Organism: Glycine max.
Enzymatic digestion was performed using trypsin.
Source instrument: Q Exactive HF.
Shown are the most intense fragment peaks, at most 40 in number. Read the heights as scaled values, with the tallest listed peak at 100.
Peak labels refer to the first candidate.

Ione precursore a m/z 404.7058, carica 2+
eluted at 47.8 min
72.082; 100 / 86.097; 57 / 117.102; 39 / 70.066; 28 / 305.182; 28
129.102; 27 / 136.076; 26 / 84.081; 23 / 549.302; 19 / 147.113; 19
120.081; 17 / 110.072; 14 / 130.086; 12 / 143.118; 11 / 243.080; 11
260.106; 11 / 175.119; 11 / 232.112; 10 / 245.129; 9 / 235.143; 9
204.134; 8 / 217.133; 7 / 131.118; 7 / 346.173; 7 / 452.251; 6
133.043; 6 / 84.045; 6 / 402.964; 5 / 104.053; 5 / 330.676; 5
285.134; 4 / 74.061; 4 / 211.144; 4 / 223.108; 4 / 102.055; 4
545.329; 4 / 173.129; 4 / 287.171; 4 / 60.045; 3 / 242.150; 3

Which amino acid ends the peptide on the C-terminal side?
K (lysine).

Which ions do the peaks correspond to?
70.066: P immonium | 72.082: V immonium | 74.061: T immonium | 84.081: K-NH3 immonium | 120.081: F immonium | 129.102: y1-H2O | 130.086: y1-NH3 | 133.043: C(cam) immonium | 147.113: y1 | 204.134: y2 | 217.133: int(PF-CO) | 232.112: a2 | 245.129: int(PF) | 260.106: b2 | 287.171: y3-H2O | 305.182: y3 | 346.173: int(PFT) | 452.251: y4 | 549.302: y5

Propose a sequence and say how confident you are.
1. VC(cam)PFTGK, 99%